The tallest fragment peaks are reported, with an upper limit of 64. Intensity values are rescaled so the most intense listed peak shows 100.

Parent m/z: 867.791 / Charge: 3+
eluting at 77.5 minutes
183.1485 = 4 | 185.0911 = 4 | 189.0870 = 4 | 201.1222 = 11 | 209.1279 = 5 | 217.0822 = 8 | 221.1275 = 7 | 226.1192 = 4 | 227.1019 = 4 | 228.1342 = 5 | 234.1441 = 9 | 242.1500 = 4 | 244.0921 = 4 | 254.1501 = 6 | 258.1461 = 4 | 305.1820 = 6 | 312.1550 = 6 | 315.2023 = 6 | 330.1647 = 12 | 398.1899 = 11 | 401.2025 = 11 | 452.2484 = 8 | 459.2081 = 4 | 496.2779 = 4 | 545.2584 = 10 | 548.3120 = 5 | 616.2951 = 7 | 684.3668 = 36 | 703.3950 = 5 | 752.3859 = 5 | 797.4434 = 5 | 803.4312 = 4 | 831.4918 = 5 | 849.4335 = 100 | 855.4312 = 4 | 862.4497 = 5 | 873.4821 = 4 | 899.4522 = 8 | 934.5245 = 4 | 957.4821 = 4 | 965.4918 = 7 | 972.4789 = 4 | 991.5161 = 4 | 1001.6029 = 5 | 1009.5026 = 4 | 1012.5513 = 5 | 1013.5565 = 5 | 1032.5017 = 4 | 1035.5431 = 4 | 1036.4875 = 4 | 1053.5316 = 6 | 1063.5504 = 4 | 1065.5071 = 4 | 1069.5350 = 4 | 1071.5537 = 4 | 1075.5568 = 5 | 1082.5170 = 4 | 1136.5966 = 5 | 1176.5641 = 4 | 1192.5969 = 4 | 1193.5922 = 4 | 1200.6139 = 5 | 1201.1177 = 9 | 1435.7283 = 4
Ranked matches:
1. DTIALLC(+125.05)KPEPELNAAIPSANPAK, probable
Modified residues: N-ethylmaleimide on C7
Elemental formula: C115H189N29O37S
Theoretical neutral mass: 2600.3520 Da
Share of listed intensity explained: 30%
Backbone bonds with an ion: 9 of 23
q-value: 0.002
Organism: Rattus norvegicus
Stretches of unproven order: D1-T2, L5-C7, K8-E12, L13-A16, P18-N21, A23-K24
Annotated peaks:
183.1485 = 4 <?> | 185.0911 = 4 <?> | 189.0870 = 4 <a2> | 201.1222 = 11 <y2-NH3> | 209.1279 = 5 <?> | 217.0822 = 8 <b2> | 221.1275 = 7 <?> | 226.1192 = 4 <?> | 227.1019 = 4 <?> | 228.1342 = 5 <?> | 234.1441 = 9 <?> | 242.1500 = 4 <?> | 244.0921 = 4 <?> | 254.1501 = 6 <?> | 258.1461 = 4 <?> | 305.1820 = 6 <?> | 312.1550 = 6 <b3-H2O> | 315.2023 = 6 <y3> | 330.1647 = 12 <b3> | 398.1899 = 11 <?> | 401.2025 = 11 <b4> | 452.2484 = 8 <internal KPEP> | 459.2081 = 4 <?> | 496.2779 = 4 <b5-H2O> | 545.2584 = 10 <?> | 548.3120 = 5 <?> | 616.2951 = 7 <?> | 684.3668 = 36 <y7> | 703.3950 = 5 <?> | 752.3859 = 5 <y15-H2O²⁺> | 797.4434 = 5 <y8> | 803.4312 = 4 <?> | 831.4918 = 5 <?> | 849.4335 = 100 <?> | 855.4312 = 4 <b7> | 862.4497 = 5 <?> | 873.4821 = 4 <?> | 899.4522 = 8 <?> | 934.5245 = 4 <?> | 957.4821 = 4 <?> | 965.4918 = 7 <?> | 972.4789 = 4 <?> | 991.5161 = 4 <?> | 1001.6029 = 5 <?> | 1009.5026 = 4 <?> | 1012.5513 = 5 <?> | 1013.5565 = 5 <?> | 1032.5017 = 4 <?> | 1035.5431 = 4 <y11-H2O> | 1036.4875 = 4 <?> | 1053.5316 = 6 <?> | 1063.5504 = 4 <b9-NH3> | 1065.5071 = 4 <?> | 1069.5350 = 4 <?> | 1071.5537 = 4 <?> | 1075.5568 = 5 <?> | 1082.5170 = 4 <?> | 1136.5966 = 5 <y21²⁺> | 1176.5641 = 4 <?> | 1192.5969 = 4 <b22²⁺> | 1193.5922 = 4 <?> | 1200.6139 = 5 <?> | 1201.1177 = 9 <?> | 1435.7283 = 4 <b12>

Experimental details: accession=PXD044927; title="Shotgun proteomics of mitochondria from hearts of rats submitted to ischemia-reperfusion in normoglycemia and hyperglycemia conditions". Organism of origin: Rattus norvegicus. Recorded for this sample: material: cardiac mitochondria; treatment: ex vivo ischemia-reperfusion; medium: hyperglycemic Krebs-Henseleit buffer. For digestion, trypsin was used. These spectra were measured on Q Exactive HF.